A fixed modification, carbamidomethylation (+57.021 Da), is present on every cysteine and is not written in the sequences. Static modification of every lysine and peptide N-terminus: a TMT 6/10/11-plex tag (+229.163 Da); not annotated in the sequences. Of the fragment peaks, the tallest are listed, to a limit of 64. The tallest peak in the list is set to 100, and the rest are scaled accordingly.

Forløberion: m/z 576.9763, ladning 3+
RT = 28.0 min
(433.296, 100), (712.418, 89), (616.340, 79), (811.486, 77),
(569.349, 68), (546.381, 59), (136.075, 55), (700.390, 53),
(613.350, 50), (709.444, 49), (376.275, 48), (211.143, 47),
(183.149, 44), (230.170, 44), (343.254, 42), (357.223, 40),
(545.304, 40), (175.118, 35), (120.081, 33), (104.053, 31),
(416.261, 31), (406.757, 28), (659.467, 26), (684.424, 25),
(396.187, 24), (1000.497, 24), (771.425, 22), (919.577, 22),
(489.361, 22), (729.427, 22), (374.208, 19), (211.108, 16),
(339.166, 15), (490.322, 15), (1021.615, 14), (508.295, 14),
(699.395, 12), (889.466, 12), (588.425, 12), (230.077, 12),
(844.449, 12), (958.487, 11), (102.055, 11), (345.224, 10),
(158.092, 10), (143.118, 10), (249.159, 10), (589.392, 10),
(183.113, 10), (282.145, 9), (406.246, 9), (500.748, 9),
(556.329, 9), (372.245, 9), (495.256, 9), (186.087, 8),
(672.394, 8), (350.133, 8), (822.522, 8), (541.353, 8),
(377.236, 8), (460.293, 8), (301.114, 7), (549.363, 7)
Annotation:
y1 175.118
y3 345.224
y4 416.261
y5 545.304
y6 616.340
y7 729.427
y8 844.449
y9 958.487
b1 343.254
b3 569.349
b4 700.390
b5 771.425
b7 1000.497
y1-NH3 158.092
a3 541.353
a4 672.394
internal AND 301.114
Imm-E 102.055
Imm-M 104.053
cleaved tag 230.170
Sequence: LPEMANDLAEAGIR, probability 99%
Molecular formula: C71[13C]4H126N19[15N]O24S
Theoretical neutral mass: 1727.9079 Da
Cleavages seen: 11 of 13
Protein's organism: Qipengyuania flava
Precursor neutral mass: 1727.907 Da
Stretches of unproven order: P2-E3, G12-I13

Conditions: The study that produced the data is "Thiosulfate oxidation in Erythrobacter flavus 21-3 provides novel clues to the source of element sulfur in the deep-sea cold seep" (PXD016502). Material from Qipengyuania flava was analysed. Enzymatic digestion was performed using trypsin. The instrument in this experiment was Q Exactive Plus; ions were fragmented by HCD.